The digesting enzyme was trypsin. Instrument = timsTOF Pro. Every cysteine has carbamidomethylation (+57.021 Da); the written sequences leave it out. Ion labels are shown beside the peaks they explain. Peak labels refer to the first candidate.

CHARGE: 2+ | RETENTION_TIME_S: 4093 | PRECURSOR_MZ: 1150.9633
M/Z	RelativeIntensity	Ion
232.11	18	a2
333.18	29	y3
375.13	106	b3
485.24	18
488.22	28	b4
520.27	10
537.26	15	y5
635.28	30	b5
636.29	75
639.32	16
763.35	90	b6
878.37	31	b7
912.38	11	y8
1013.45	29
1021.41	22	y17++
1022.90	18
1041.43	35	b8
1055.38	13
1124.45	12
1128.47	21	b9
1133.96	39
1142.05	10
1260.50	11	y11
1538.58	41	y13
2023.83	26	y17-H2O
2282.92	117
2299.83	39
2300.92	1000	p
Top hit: CVDLFQDYSCTCNTGFEGK
Estimated confidence: 99%
PTMs: only the fixed ones; Elemental formula: C96H141N25O35S3; Monoisotopic mass: 2299.9184 Da; Precursor mass error: -2.8 ppm; Matched intensity: 79%; Measured neutral mass: 2299.912 Da